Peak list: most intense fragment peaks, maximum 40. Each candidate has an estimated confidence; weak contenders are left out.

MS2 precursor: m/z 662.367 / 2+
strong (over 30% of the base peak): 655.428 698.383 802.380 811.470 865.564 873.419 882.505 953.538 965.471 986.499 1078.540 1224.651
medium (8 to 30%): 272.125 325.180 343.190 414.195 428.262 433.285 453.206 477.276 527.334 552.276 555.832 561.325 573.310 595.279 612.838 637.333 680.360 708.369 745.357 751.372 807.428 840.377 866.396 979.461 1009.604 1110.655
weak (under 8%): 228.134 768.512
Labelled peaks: 561.325 -> y5, 698.383 -> y6, 811.470 -> y7, 882.505 -> y8, 953.538 -> y9, 477.276 -> y9++, 1224.651 -> y12, 612.838 -> y12++, 272.125 -> b3, 965.471 -> b10, 1078.540 -> b11, 228.134 -> internal GVA
Peptide call: VN(deam)GVAAIHSDIVK (98%)
Mods: deamidation on N2 | Formula: C58H98N16O19 | Calculated mass: 1322.7194 Da | Intensity explained: 38% | Bonds covered: 9 of 12 | Protein: Alpha-1,4 glucan phosphorylase (PPAR00522_LOCUS10682, A0A7S0V133) | Location: 495-507 | Precursor neutral mass: 1322.719 Da

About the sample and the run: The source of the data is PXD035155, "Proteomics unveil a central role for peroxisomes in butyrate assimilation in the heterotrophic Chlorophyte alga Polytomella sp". Organism of origin: Polytomella sp. SAG 198.80. Sample details: strain: SAG 198.80; material: cells; medium: HBP medium with butyrate (1 gC/L); time: exponential growth phase. The digestion used trypsin. MS used: Q Exactive HF.